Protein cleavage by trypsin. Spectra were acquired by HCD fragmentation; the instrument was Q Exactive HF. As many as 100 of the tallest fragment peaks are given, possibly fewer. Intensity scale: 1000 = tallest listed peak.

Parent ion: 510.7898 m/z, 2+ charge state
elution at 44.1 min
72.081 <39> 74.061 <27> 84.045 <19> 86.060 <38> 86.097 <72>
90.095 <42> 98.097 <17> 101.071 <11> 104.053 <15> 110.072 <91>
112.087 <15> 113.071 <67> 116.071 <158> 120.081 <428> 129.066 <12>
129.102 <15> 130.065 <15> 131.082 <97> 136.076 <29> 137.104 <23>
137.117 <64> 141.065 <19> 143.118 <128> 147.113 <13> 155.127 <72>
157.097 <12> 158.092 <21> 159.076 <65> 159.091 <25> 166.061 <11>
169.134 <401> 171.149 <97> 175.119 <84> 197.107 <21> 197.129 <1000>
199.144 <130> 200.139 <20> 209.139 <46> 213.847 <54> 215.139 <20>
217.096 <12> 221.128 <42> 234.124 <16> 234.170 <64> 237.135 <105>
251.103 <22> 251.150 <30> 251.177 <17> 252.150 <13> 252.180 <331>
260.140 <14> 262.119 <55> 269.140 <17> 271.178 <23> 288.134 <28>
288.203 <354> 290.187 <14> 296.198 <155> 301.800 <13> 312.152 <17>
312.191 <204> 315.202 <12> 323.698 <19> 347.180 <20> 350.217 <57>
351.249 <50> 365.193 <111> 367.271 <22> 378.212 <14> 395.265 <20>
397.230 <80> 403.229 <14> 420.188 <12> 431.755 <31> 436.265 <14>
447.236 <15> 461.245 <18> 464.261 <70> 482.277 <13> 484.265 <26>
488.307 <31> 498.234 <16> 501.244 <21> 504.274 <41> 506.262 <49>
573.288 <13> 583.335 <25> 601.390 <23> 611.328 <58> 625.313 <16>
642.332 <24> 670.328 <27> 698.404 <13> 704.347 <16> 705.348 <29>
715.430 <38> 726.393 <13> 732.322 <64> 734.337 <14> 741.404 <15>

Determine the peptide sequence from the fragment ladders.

Charge 2+ and m/z 510.7898 put the neutral mass of the precursor at 1019.565 Da.

Beginning at water plus a proton (19.018), read the y ions from the C-terminus:
y1 155.127: +136.109 = K(+8.01)
y2 252.180: +97.053 = P
y3 351.249: +99.069 = V
y4 488.307: +137.058 = H
y5 601.390: +113.083 = L/I
y6 715.430: +114.040 = N
Between the last y ion and the whole peptide (MH+): 305.14 = an unassigned stretch

b series, N-terminal residue first, counted from a proton (1.007):
b2 159.076: +158.069 = a gap (could be A + S, or G + T, in either order)
b4 420.188: +261.112 = a gap (could be F + N, in either order)
b6 670.328: +250.140 = a gap (could be H + L/I, in either order)
From: last b ion; to: whole peptide (MH+ - H2O); difference: 332.23 = an unassigned stretch

From b 159.076, y 715.430 and the neutral mass: 147.07 = F

Combined: [158.069 Da]FNLHVPK[Label:13C(6)15N(2)]. These steps give only the mass of each gap. L is written for L/I.

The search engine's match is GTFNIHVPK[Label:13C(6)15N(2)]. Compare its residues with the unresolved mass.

158.069 = GT (calculated 158.069)
Whole peptide: calculated 1019.564 Da, measured 1019.565.

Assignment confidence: 99%
Assignments: 120.08: imm. F | 252.18: y2 | 365.19: internal NIH | 131.08: a2 | 110.07: imm. H | 155.13: y1 | 86.10: imm. L/I | 464.26: internal NIHV | 159.08: b2 | 234.17: y2-H2O | 137.12: y1-H2O | 350.22: internal IHV | 351.25: y3 | 72.08: imm. V | 715.43: y6 | 488.31: y4 | 431.76: y7++ | 288.13: b3-H2O | 74.06: imm. T | 670.33: b6 | 642.33: a6 | 601.39: y5 | 141.07: b2-H2O | 698.40: y6-NH3 | 482.28: y8++ | 420.19: b4